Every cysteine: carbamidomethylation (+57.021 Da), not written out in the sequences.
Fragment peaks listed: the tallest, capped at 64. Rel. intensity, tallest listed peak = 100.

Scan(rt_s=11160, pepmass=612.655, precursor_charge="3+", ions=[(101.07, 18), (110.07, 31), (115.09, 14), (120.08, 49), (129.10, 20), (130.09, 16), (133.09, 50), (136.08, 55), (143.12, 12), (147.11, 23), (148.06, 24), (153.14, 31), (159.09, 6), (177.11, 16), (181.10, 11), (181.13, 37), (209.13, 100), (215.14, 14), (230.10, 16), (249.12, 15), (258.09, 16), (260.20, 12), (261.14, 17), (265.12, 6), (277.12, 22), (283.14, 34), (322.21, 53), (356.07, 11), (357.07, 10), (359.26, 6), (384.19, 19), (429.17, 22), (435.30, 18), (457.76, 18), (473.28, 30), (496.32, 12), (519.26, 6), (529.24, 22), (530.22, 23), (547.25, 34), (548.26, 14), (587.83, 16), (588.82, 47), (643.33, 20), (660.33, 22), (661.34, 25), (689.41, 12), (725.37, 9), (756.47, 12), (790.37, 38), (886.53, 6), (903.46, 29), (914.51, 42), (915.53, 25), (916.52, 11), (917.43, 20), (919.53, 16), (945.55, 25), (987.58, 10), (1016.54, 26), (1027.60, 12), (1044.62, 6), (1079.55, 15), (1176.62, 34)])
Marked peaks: {"imm(Y)": 136.08, "imm(F)": 120.08, "y9++": 588.82, "b5+": 547.25, "y9+": 1176.62, "b3+": 283.14, "imm(H)": 110.07, "y1+": 147.11, "b5-NH3+": 530.22, "b6+": 660.33, "b5-H2O+": 529.24, "y1-H2O+": 129.10, "b4+": 384.19, "imm(Q)": 101.07, "y1-NH3+": 130.09, "y7+": 919.53, "y6+": 756.47, "y2+": 260.20, "y4+": 496.32, "a5+": 519.26, "y3+": 359.26}
Call: PGQTYIPCYFIHVLK
Estimated confidence: confident
Calculated mass: 1834.9440 Da
Matched intensity: 35%
Bond coverage: 10 of 14
Taxon: Homo sapiens
Measured neutral mass: 1834.943 Da
Order not fixed by the main ion series: P1-Q3, P7-C8, F10-I11

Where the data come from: This one is from Homo sapiens. The sample: method: Q Exactive, LC-MS/MS. The proteins were cleaved with trypsin. How were the ions fragmented? By HCD.